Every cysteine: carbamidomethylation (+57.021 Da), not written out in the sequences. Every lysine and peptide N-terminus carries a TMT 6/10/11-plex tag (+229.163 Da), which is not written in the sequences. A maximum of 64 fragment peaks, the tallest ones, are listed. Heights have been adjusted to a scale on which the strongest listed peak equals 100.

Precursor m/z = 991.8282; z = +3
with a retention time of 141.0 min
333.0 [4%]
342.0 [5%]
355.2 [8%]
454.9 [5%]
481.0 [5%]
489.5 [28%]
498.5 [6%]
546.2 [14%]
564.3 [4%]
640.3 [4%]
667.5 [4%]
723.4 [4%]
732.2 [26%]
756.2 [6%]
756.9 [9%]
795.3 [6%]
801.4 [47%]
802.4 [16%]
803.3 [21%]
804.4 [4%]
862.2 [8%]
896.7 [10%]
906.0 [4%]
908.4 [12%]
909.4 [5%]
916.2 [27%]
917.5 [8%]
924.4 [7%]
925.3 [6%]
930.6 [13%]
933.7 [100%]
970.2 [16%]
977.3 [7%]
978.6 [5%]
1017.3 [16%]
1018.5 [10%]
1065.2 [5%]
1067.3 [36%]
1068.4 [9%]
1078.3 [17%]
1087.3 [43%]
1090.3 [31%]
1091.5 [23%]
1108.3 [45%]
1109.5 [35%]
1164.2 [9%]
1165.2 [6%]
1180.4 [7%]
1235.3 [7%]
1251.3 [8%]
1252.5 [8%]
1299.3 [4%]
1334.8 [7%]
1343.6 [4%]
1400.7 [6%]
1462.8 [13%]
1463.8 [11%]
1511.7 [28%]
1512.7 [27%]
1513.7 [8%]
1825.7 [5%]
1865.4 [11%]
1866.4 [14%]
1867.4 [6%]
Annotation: 801.4 (y7+), 930.6 (y8+ +E), 1017.3 (y9+ +S), 1164.2 (y10+ +F), 1251.3 (y11+ +S), 1511.7 (y13+ +PY), 756.2 (y13++), 933.7 (y16++ +PQE), 1090.3 (y19++ +LSL), 481.0 (b2+ +NH), 795.3 (b5+ +NSL), 908.4 (b6+ +L), 454.9 (b6++), 498.5 (b7++ +S), 1108.3 (b8+ +L), 667.5 (b10++ +PQ), 1462.8 (b11+ +E), 732.2 (b11++), 862.2 (b13++ +PY), 1087.3 (b17++), 1235.3 (b20++ +PAQ), 1299.3 (b21++ +Q), 1334.8 (b22++ +A), 924.4 (y16-H2O++), 977.3 (b7-H2O+), 970.2 (b15-H2O++), 896.7 (b14-H2O++ or b14-NH3++), 1078.3 (b17-H2O++ or b17-NH3++), 802.4 (y7+ 13C), 909.4 (b6+ 13C), 1109.5 (b8+ 13C), 1165.2 (y10+ 13C), 1463.8 (b11+ 13C), 1512.7 (y13+ 13C)
Candidate: NHNSLLSLPQEPYSFSEPAQQAMR
Chance of being right: 99%
Modified residues: only the fixed ones | Molecular formula: C127[13C]4H202N35[15N]O41S | Calculated monoisotopic mass: 2972.4653 Da | Bonds covered: 15 of 23 | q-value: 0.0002 | Residues the ladder does not order: N1-H2, N3-L5, P9-Q10, P12-Y13, P18-Q20, M23-R24

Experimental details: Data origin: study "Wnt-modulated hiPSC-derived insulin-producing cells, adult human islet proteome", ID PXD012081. The material is from Homo sapiens. Sample conditions: run type: fraction series; material: hiPSC-derived pancreatic endocrine cells and adult pancreatic islets (mixed in TMT pool); extract: basic pH reversed-phase peptide fraction. The protein sample was treated with trypsin for digestion. Acquisition: CID on Orbitrap Fusion. The fragment scans are low resolution (about ±0.5 m/z).